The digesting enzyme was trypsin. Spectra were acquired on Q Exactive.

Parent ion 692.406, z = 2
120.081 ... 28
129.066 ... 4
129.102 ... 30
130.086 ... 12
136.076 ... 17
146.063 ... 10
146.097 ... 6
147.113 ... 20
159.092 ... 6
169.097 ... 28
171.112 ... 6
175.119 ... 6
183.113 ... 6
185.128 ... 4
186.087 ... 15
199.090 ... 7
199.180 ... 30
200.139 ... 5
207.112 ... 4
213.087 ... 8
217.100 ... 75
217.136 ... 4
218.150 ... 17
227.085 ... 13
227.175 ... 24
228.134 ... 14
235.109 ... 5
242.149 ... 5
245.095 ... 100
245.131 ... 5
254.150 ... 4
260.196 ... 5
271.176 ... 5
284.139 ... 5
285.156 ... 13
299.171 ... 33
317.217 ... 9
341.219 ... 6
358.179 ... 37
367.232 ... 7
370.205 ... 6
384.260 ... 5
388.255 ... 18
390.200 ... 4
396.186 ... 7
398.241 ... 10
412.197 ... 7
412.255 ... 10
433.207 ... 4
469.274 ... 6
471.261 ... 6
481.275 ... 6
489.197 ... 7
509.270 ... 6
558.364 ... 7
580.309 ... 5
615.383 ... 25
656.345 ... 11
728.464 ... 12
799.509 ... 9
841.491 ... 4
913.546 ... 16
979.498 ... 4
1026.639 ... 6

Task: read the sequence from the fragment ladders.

Precursor: m/z 692.406; charge: 2+; neutral mass: 1382.797 Da.

Starting from water plus a proton (19.018), the y series reads from the C-terminus:
y1 147.113: +128.095 = K
y2 218.150: +71.037 = A
y3 317.217: +99.067 = V
y4 388.255: +71.038 = A
y6 558.364: +170.109 = a gap, perhaps A + V, or G + L/I
y7 615.383: +57.019 = G
y8 728.464: +113.081 = L/I
y9 799.509: +71.045 = A
y10 913.546: +114.037 = N
y11 1026.639: +113.093 = L/I
MH+ minus the last y ion: 357.17 = a gap of unknown composition

Take a proton (1.007) as the start and read the b series from the N-terminus:
b2 245.095: +244.088 = a gap, perhaps D + E, or M(+15.99) + P
b3 358.179: +113.084 = L/I
b4 471.261: +113.082 = L/I
b6 656.345: +185.084 = a gap, perhaps A + N, or G + Q

That gives [244.088 Da]LLNALG[170.109 Da]AVAK; these steps do not settle the rest. Each L may be isoleucine.

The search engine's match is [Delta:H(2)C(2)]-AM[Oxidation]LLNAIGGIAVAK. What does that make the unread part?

Gap 244.088 -> [Delta:H(2)C(2)]-AM[Oxidation] (244.088)
Gap 170.109 -> GI (170.106)
Total: 1382.796 Da calculated, 1382.797 Da from the precursor.

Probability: 90%
Peak identities: 129.102 -> y1-H2O, 130.086 -> y1-NH3, 147.113 -> y1, 171.112 -> int(IG), 185.128 -> int(AI), 186.087 -> int(NA), 199.180 -> int(LL-CO), 200.139 -> y2-H2O, 217.100 -> a2, 218.150 -> y2, 227.085 -> b2-H2O, 227.175 -> int(LL), 228.134 -> int(LN), 242.149 -> int(AIG), 245.095 -> b2, 299.171 -> int(LNA), 317.217 -> y3, 341.219 -> int(LLN), 358.179 -> b3, 388.255 -> y4, 412.255 -> int(LLNA), 471.261 -> b4, 558.364 -> y6, 615.383 -> y7, 656.345 -> b6, 728.464 -> y8, 799.509 -> y9, 913.546 -> y10, 1026.639 -> y11